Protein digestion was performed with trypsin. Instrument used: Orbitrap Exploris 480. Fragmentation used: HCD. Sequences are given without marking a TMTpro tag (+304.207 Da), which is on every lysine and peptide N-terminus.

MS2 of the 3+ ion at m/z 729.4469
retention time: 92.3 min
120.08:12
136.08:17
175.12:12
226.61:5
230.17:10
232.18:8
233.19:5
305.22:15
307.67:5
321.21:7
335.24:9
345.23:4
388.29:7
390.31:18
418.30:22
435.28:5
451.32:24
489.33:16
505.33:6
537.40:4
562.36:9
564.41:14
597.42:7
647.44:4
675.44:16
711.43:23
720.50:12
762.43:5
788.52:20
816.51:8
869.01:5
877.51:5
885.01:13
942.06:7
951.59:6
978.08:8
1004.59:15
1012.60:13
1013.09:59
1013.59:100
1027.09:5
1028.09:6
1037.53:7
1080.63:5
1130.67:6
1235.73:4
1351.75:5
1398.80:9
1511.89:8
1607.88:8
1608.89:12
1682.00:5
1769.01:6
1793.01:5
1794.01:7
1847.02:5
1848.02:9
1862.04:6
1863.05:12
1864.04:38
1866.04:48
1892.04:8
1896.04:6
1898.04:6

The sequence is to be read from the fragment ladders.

A precursor at m/z 729.4469 with charge 3+ means a neutral mass of 2185.319 Da.

y fragments, read from the C-terminus, starting with one water and one proton (19.018):
y1 451.32: +432.30 = K(+304.21)
y2 564.41: +113.09 = L/I
y ion 720.50: +156.09 = possibly R, or G + V (order not shown)
y ion 1235.73: +515.23 = a gap that this step does not resolve
y ion 1398.80: +163.07 = Y
y ion 1511.89: +113.09 = L/I
y ion 1682.00: +170.11 = possibly A + V, or G + L/I (order not shown)
y ion 1769.01: +87.01 = S
Beyond the last y ion, up to the whole peptide (MH+): 417.32 = L/I with the terminal +304.21

b series, N-terminal end first, starting from the mass of a proton (1.007):
b1 418.30: +417.29 = L/I with the terminal +304.21
b2 505.33: +87.03 = S
b3 562.36: +57.03 = G
b4 675.44: +113.08 = L/I
b5 788.52: +113.08 = L/I
b6 951.59: +163.07 = Y
b7 1080.63: +129.04 = E

The complement of y 720.50 lies 386.20 from b 1080.63: a gap that this step does not resolve

These steps get as far as LSGLLYE[386.20][156.09]LK, leaving the gaps open. Leu and Ile weigh the same, so both are written L.

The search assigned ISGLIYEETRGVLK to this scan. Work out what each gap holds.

386.20 Da is ETR, whose residues add up to 386.191.
156.09 Da is GV, whose residues add up to 156.090.
Its calculated mass is 2185.297 Da, and the precursor gives 2185.319.

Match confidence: 90%
Identified fragments:
mz,ion
451.32,y1
418.30,b1
788.52,b5
390.31,a1
136.08,imm(Y)
675.44,b4
489.33,y6²⁺
305.22,intact tag
564.41,y2
885.01,y13²⁺
720.50,y4
562.36,b3
1398.80,y9
1511.89,y10
1769.01,y13
951.59,b6
505.33,b2
1682.00,y12
762.43,b11²⁺
1080.63,b7
647.44,a4
1235.73,y8